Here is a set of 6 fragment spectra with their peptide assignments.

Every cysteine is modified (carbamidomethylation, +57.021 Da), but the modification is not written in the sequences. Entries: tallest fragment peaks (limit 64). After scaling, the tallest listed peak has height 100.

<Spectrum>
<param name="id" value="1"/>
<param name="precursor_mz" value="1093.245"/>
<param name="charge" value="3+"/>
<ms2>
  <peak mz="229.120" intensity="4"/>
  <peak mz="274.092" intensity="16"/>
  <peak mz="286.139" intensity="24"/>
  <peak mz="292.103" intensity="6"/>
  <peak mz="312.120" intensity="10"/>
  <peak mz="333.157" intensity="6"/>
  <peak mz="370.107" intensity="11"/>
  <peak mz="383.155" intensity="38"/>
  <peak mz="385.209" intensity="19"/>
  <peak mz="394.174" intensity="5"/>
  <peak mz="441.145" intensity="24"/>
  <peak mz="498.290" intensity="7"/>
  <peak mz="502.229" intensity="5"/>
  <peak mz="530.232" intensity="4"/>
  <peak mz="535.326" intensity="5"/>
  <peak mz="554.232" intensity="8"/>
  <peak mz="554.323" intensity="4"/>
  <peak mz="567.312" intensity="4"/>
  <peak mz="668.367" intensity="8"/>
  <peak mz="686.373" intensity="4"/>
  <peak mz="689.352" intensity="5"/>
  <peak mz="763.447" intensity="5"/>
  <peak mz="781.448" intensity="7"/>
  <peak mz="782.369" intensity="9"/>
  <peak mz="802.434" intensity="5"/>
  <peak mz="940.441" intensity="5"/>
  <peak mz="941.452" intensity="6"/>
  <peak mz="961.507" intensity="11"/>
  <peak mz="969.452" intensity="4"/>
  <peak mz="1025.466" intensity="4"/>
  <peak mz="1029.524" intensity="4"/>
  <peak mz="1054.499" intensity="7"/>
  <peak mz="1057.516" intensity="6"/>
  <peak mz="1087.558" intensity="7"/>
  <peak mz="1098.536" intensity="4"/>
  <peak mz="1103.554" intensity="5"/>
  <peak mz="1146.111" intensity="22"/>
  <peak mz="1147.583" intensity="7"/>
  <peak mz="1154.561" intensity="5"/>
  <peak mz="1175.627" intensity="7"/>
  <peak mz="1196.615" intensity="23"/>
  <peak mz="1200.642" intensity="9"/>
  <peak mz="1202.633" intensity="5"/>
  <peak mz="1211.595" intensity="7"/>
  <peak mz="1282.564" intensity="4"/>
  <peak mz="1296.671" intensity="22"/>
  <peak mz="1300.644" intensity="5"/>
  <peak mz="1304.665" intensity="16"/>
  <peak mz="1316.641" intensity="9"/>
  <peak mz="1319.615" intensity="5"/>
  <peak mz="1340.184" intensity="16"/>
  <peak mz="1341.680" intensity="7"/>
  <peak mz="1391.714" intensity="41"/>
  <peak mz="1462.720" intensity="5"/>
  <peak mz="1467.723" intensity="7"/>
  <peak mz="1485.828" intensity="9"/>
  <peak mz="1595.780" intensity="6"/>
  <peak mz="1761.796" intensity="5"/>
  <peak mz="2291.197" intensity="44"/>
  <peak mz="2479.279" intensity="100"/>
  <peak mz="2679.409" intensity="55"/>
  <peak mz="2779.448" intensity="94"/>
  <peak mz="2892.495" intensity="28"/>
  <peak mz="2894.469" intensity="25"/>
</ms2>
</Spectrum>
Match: GVEVLTSISTPLLLSDRESLLNSASTSLCSK [probable, 90%]
Annotation:
394.174 → y3 +CSK
782.369 → y7
940.441 → y9 +SA
1054.499 → y10 +N
2291.197 → y21
1146.111 → y21^2+
1196.615 → y22^2+ +T
2479.279 → y23 +S
1296.671 → y24^2+ +I
2679.409 → y25 +S
1340.184 → y25^2+
286.139 → b3 +GVE
385.209 → b4 +V
498.290 → b5 +L
686.373 → b7 +TS
668.367 → b7-18
781.448 → b8-18
1087.558 → prec-17^3+
229.120 → internal-VE

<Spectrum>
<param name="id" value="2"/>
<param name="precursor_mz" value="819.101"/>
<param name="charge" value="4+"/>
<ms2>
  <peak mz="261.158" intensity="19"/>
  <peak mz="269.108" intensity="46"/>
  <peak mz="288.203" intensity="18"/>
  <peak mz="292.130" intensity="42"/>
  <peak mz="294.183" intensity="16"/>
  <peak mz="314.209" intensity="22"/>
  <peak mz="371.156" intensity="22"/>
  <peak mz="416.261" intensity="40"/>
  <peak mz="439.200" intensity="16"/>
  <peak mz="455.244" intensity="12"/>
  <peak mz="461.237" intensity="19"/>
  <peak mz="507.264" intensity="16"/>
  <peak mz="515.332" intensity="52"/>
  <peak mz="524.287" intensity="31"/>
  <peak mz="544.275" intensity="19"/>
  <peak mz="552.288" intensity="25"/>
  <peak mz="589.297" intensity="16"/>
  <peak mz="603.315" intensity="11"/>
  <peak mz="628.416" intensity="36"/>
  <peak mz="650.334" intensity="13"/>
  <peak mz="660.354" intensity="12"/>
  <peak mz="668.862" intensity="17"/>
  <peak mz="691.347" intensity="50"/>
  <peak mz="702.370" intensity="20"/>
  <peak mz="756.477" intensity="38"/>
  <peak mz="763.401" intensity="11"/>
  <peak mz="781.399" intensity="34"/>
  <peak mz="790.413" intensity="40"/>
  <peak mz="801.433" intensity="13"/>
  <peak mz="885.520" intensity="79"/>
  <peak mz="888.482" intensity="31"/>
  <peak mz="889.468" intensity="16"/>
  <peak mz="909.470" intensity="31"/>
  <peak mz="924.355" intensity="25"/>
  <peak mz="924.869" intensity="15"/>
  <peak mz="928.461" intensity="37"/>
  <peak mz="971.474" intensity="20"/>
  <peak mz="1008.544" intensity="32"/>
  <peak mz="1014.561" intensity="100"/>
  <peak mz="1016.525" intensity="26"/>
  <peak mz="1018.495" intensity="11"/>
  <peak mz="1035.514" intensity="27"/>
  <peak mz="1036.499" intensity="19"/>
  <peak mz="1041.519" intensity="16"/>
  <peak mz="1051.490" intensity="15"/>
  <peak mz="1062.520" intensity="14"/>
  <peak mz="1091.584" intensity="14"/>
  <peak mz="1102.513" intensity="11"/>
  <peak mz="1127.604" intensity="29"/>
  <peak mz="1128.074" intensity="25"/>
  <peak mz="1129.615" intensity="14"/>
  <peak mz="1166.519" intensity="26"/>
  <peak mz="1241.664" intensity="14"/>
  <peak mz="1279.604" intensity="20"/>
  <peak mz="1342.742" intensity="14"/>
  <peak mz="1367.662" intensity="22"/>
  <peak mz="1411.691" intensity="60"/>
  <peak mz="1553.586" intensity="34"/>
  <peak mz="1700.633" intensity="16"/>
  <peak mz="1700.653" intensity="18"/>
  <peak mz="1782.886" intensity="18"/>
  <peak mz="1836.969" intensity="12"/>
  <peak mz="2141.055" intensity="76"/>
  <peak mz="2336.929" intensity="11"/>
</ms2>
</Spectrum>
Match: MHSEDSPDHHDHQFFFLDNM[Oxidation]VFSYFK [probable, 90%]
Annotation:
294.183 → y2 +FK
544.275 → y4 +SY
691.347 → y5 +F
790.413 → y6 +V
1051.490 → y8 +NM[Oxidation]
1166.519 → y9 +D
1279.604 → y10 +L
269.108 → b2 +MH
1553.586 → b13
1700.653 → b14 +F
924.355 → b15^2+ +F
2336.929 → b19

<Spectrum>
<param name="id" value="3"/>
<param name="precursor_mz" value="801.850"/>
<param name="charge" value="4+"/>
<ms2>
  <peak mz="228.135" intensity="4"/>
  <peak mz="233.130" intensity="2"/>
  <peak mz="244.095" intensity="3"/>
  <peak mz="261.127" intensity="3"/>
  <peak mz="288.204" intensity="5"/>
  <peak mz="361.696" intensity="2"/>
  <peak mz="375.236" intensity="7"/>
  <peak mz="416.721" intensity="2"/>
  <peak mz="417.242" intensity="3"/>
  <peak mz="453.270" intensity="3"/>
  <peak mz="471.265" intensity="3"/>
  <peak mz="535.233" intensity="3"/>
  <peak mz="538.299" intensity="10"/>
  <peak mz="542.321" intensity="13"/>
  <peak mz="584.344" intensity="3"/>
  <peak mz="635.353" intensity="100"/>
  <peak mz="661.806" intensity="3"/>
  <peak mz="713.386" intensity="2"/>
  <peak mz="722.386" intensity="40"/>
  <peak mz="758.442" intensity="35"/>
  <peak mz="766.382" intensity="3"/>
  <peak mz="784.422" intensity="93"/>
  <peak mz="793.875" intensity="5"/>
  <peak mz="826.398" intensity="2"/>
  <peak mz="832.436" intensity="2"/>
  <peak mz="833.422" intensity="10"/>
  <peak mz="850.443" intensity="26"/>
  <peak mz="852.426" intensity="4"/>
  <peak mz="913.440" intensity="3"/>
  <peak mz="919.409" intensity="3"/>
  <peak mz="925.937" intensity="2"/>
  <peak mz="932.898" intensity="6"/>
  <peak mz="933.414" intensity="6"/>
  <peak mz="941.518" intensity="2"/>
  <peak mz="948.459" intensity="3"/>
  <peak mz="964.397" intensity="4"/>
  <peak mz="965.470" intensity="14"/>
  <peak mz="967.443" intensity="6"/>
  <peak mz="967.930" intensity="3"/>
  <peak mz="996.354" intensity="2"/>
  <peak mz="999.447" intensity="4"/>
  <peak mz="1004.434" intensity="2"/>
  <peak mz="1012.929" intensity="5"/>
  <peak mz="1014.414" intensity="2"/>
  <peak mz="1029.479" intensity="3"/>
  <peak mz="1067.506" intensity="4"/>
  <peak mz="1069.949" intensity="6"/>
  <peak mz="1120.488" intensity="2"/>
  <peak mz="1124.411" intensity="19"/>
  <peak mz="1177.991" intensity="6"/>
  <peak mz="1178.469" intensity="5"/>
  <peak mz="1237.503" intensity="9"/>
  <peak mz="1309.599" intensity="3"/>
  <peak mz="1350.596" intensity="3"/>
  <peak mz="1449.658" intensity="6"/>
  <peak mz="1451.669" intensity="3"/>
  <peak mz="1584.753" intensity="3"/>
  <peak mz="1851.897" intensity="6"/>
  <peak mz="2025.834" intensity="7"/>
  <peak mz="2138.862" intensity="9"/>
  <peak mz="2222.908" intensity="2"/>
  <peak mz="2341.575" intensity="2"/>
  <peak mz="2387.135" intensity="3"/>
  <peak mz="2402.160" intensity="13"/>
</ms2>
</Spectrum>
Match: YSFHGDCEQILVHDYCNTDQSPYSLR [secure, 99%]
Annotation:
288.204 → y2 +LR
375.236 → y3 +S
538.299 → y4 +Y
635.353 → y5 +P
722.386 → y6 +S
361.696 → y6^2+
850.443 → y7 +Q
965.470 → y8 +D
535.233 → b4
996.354 → b8
1124.411 → b9 +Q
1237.503 → b10 +I
1350.596 → b11 +L
1449.658 → b12 +V
932.898 → b15^2+ +HDY
1012.929 → b16^2+ +C
2138.862 → b17 +N
1069.949 → b17^2+
1177.991 → b19^2+ +TD
832.436 → y7-18
833.422 → y7-17
416.721 → y7-18^2+
919.409 → y15-17^2+
2222.908 → b18-17
244.095 → internal-DQ

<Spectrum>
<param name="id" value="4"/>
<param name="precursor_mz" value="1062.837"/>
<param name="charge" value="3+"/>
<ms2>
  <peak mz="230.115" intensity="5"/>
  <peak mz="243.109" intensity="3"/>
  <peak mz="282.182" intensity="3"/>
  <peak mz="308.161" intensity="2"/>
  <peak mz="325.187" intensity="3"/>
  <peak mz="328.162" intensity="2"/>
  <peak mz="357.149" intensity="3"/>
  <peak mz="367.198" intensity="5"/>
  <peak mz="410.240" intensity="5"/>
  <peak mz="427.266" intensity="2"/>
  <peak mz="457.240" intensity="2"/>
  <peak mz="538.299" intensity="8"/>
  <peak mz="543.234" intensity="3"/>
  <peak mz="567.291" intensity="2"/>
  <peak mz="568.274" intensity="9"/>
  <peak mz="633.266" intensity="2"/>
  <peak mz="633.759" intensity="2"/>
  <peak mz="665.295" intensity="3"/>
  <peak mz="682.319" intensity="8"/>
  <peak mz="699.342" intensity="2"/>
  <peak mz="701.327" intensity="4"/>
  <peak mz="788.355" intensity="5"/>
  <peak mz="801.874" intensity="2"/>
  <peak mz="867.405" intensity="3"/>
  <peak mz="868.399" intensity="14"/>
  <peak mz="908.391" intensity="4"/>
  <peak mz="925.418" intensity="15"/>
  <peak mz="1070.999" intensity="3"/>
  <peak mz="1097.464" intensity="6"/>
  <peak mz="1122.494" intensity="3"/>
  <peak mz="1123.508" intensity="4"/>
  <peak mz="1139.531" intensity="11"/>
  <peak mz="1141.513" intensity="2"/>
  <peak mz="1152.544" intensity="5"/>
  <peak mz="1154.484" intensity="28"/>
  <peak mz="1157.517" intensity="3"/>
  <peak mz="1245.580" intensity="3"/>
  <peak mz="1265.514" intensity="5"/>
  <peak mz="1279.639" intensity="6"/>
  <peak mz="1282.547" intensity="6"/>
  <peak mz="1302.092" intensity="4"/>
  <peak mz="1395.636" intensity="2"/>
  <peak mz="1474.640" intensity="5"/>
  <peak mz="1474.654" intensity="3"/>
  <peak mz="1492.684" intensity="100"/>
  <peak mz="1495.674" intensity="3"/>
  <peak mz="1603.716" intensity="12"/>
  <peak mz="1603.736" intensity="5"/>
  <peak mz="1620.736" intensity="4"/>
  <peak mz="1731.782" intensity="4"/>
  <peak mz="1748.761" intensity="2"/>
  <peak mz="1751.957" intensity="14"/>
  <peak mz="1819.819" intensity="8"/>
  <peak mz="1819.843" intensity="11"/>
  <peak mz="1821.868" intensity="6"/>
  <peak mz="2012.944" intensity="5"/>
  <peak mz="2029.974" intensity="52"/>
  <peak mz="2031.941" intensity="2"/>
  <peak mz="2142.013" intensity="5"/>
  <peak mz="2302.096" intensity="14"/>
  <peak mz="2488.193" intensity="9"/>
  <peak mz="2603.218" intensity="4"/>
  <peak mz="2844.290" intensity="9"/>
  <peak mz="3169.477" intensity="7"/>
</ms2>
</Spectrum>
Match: QTINQNWGSQPIAQQPLQGGDHSGNYGYK [secure, 99%]
Annotation:
367.198 → y3 +GYK
701.327 → y6 +GNY
788.355 → y7 +S
925.418 → y8 +H
1097.464 → y10 +GD
1154.484 → y11 +G
1282.547 → y12 +Q
1395.636 → y13 +L
1492.684 → y14 +P
1620.736 → y15 +Q
1819.843 → y17 +AQ
2029.974 → y19 +PI
2302.096 → y22 +GSQ
2488.193 → y23 +W
2844.290 → y26 +NQN
230.115 → b2 +QT
457.240 → b4 +IN
699.342 → b6 +QN
1157.517 → b10
908.391 → y8-17
1265.514 → y12-17
633.266 → y12-17^2+
1474.654 → y14-18
1603.716 → y15-17
801.874 → y15-18^2+
1731.782 → y16-17
2012.944 → y19-17
1070.999 → y20-17^2+
325.187 → b3-18
567.291 → b5-18
568.274 → b5-17
682.319 → b6-17
867.405 → b7-18
868.399 → b7-17
1139.531 → b10-18
243.109 → internal-NQ
282.182 → internal-PIA
328.162 → internal-AQQ
410.240 → internal-QPIA
538.299 → internal-PIAQQ
543.234 → internal-NQNW

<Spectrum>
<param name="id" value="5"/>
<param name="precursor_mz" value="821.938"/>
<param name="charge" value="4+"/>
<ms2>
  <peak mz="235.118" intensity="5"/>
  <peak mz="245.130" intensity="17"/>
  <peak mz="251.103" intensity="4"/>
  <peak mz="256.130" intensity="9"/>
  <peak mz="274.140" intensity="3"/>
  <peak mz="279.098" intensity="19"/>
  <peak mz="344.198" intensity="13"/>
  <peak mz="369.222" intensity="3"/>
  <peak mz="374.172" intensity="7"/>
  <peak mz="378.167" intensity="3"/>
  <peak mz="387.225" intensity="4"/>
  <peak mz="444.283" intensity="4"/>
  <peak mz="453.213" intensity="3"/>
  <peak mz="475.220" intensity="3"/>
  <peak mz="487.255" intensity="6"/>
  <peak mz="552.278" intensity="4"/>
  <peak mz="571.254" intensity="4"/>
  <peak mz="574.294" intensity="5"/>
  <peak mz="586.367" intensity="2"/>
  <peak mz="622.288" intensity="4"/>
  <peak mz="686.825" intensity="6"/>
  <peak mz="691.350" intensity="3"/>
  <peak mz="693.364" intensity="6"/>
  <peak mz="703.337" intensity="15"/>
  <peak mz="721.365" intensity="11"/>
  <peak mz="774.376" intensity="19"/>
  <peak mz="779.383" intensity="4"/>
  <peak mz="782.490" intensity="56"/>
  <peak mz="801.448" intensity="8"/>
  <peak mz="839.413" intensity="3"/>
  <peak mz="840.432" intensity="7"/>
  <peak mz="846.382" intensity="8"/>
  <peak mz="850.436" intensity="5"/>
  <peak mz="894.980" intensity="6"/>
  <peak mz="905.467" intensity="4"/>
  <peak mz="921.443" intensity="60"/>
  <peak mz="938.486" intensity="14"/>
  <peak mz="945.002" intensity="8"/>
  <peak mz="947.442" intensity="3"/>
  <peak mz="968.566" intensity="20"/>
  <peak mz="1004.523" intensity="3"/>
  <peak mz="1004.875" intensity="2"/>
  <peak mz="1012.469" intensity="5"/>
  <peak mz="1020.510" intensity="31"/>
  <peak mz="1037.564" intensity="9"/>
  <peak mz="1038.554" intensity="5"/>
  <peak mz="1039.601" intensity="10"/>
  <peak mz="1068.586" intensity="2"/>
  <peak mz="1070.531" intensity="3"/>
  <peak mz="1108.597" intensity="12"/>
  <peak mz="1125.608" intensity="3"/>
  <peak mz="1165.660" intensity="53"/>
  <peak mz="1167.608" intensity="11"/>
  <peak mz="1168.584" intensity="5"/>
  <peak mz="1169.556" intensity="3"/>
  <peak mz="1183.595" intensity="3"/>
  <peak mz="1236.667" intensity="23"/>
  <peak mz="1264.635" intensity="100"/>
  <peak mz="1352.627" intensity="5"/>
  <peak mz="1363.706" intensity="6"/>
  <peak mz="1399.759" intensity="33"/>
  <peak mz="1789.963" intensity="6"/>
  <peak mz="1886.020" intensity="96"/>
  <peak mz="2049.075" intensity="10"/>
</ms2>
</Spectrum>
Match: SSVIVSEHVVAQYPFEIPHPPGIPAVQSATK [probable, 90%]
Annotation:
801.448 → y8
1068.586 → y11 +PGI
1165.660 → y12 +P
1399.759 → y14 +PH
894.980 → y17^2+ +FEI
1886.020 → y18 +P
2049.075 → y19 +Y
1004.523 → y28^3+
274.140 → b3 +SSV
387.225 → b4 +I
839.413 → b8
938.486 → b9 +V
1037.564 → b10 +V
1108.597 → b11 +A
1236.667 → b12 +Q
256.130 → b3-18
691.350 → b13-18^2+
374.172 → internal-PFE
487.255 → internal-PFEI
721.365 → internal-PFEIPH

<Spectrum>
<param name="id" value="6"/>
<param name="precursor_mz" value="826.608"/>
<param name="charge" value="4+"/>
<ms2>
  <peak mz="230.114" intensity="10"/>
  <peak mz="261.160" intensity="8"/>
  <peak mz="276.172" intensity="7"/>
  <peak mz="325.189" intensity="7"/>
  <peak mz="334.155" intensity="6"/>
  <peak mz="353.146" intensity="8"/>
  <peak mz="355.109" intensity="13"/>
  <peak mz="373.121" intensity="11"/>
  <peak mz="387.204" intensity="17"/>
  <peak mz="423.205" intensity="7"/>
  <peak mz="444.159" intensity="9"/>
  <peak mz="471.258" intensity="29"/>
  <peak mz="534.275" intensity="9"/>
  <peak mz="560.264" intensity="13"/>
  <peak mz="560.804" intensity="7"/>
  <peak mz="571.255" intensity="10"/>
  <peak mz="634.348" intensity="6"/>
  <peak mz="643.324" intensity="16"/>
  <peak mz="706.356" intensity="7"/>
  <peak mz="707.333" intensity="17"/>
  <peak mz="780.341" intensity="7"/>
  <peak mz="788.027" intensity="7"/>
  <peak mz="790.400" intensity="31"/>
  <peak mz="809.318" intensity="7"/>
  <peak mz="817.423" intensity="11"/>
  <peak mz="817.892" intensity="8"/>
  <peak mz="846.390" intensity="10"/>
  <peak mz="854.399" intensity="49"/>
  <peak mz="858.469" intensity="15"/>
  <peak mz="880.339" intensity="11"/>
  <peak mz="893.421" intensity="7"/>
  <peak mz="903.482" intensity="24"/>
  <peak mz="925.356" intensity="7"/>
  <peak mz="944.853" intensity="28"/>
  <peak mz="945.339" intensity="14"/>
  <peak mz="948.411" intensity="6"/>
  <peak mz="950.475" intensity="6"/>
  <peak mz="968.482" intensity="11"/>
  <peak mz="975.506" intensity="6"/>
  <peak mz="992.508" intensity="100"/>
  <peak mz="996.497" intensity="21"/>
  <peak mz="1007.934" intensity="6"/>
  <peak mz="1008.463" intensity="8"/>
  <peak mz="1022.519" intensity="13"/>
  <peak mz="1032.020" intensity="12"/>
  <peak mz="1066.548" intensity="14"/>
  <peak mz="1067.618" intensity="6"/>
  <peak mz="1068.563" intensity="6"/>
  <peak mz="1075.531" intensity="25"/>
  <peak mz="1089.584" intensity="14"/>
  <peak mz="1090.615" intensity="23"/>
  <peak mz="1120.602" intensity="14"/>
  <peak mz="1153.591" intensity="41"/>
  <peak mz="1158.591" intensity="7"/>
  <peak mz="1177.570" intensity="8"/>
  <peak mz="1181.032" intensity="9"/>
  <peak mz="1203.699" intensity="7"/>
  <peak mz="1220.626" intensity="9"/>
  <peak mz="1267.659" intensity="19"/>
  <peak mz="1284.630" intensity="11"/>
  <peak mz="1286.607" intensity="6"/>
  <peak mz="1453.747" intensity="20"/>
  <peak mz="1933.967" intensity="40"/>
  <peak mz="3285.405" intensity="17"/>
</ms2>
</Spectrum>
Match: QTCASNSGHPTSCCSAAELMSVLFFHTM[Oxidation]R [probable, 90%]
Annotation:
423.205 → y3 +TM[Oxidation]R
560.264 → y4 +H
707.333 → y5 +F
854.399 → y6 +F
1066.548 → y8 +VL
1153.591 → y9 +S
1284.630 → y10 +M
1181.032 → y20^2+
948.411 → y25^3+
230.114 → b2 +QT
903.482 → y7-64
1089.584 → y9-64
1220.626 → y10-64
790.400 → y13-18^2+
373.121 → b3-17
444.159 → b4-17
925.356 → b9-18
880.339 → b17-18^2+
944.853 → b18-18^2+
945.339 → b18-17^2+

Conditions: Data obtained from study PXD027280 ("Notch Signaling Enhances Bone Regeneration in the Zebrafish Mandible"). Sampled organism(s): Danio rerio. Protein digestion was performed with trypsin. Data acquired on Q Exactive HF. Note that fragments of known charge are reported as if singly charged.